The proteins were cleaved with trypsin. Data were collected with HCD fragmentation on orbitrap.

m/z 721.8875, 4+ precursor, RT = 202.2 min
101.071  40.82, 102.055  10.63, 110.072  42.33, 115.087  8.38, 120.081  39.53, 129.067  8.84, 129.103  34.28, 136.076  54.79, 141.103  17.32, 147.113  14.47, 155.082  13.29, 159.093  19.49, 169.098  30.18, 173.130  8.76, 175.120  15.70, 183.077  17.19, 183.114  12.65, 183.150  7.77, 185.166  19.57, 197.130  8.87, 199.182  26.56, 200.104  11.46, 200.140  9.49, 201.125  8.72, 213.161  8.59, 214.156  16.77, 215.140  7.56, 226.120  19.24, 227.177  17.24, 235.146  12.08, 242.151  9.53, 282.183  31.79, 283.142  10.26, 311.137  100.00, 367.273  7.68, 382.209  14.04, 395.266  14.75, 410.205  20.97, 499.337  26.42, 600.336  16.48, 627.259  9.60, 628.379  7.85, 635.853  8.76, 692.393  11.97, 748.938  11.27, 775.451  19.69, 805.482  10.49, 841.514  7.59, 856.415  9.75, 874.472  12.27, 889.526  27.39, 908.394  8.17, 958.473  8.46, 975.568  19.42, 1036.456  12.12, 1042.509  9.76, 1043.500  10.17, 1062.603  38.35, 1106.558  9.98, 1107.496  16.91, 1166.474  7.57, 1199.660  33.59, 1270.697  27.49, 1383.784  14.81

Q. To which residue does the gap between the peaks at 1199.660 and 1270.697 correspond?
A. The gap amounts to 71.037; the matching residue is alanine (A) at residue mass 71.037.

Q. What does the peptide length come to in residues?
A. 26 residues in total.

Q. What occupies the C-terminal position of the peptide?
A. That is lysine (K).

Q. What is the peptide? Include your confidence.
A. (-17.03)-QAQVVM(+15.99)HDQAPALIIAHSTVFEPVRK
Match confidence: 99%

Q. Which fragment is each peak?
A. 311.14 (b3), 110.07 (H immonium), 101.07 (Q immonium), 120.08 (F immonium), 1062.60 (y9), 129.10 (y1-H2O), 1199.66 (y10), 282.18 (internal-PAL), 169.10 (internal-AP), 1270.70 (y11), 889.53 (y16++), 199.18 (internal-LI-CO), 499.34 (y4), 410.21 (b4), 775.45 (y6), 975.57 (y8), 141.10 (internal-AP-CO), 227.18 (internal-LI), 183.08 (b2), 1107.50 (b10), 600.34 (y10++), 1383.78 (y12), 395.27 (internal-PALI), 147.11 (y1), 382.21 (a4), 155.08 (a2), 183.11 (internal-TV-H2O), 1036.46 (b9), 692.39 (y12++), 200.10 (internal-AQ), 748.94 (y13++), 102.06 (E immonium), 805.48 (y14++), 283.14 (a3), 1043.50 (b10-CH4SO), 197.13 (internal-PV), 635.85 (y11++), 173.13 (internal-TV-CO), 201.13 (internal-TV), 908.39 (b8), 628.38 (y5)